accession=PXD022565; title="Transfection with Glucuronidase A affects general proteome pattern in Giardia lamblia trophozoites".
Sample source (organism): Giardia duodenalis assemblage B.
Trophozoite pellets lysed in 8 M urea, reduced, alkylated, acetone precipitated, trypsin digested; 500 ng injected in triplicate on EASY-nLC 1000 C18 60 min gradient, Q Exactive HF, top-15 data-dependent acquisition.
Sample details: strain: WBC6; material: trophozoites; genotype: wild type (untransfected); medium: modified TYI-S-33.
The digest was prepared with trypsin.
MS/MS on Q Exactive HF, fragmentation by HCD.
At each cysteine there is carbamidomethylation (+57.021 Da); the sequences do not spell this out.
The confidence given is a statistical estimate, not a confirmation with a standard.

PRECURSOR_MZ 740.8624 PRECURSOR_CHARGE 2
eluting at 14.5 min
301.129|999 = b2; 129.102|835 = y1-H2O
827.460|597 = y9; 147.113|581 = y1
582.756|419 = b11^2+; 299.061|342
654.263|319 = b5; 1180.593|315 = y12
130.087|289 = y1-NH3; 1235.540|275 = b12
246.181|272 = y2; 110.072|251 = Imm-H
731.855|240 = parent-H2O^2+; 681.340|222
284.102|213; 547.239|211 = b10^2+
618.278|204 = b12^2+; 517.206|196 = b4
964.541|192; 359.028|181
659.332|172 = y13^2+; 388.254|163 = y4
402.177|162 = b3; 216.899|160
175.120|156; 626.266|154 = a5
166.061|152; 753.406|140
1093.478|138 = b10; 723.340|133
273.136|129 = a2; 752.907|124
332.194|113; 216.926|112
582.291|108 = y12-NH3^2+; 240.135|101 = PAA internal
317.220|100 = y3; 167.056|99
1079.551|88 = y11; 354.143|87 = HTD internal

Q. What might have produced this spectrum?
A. YHTDHPAAAEAAVK (0.99)

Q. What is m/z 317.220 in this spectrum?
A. m/z 317.220, ion y3, the last 3 residues (AVK), charge 1+.